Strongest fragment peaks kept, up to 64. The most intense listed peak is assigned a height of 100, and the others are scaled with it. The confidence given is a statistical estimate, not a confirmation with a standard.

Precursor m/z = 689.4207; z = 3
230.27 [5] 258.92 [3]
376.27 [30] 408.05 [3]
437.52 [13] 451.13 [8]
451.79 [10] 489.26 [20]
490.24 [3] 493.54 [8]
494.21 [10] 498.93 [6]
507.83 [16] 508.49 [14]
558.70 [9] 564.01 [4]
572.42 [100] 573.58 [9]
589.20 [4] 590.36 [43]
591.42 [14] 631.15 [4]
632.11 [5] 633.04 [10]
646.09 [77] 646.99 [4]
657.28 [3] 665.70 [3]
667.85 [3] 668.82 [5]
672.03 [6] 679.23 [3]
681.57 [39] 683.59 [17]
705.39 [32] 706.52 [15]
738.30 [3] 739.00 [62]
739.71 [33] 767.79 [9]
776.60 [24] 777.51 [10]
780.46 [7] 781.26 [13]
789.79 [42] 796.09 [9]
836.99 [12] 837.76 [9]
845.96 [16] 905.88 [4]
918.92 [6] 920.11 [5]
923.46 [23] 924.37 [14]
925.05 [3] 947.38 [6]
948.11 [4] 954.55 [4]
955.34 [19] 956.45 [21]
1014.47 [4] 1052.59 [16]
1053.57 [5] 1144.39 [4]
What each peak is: y1 +K(+229.16) at 376.27 | y2 +I at 489.26 | y3 +T at 590.36 | y4 +D at 705.39 | y6 +FA at 923.46 | y7 +E at 1052.59 | b4++ at 451.79 | b5++ +I at 507.83 | b6++ +E at 572.42 | b7++ +F at 646.09 | b8++ +A at 681.57 | b9++ +D at 739.00 | b10++ +T at 789.79 | b11++ +I at 845.96 | b10-H2O++ at 780.46 | b11-H2O++ at 836.99 | y2 M+1 at 490.24 | y3 M+1 at 591.42 | y4 M+1 at 706.52 | y6 M+1 at 924.37 | y7 M+1 at 1053.57
Peptide candidates:
- (+229.16)-K(+229.16)LNSIEFADTIK(+229.16) 99%
Modifications: a TMT 6/10/11-plex tag on the N-terminus, a TMT 6/10/11-plex tag on K1 and a TMT 6/10/11-plex tag on K12 | Theoretical neutral mass: 2065.2392 Da | Error: +0.5 ppm | Share of listed intensity explained: 63% | Bond coverage: 8 of 11 | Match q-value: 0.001 | Organism: Mus musculus | Observed mass: 2065.240 Da

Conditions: Species in the dataset: Homo sapiens and Mus musculus. Enzyme: trypsin. Fragmentation used: CID. Fragment m/z values are accurate only to about 0.5.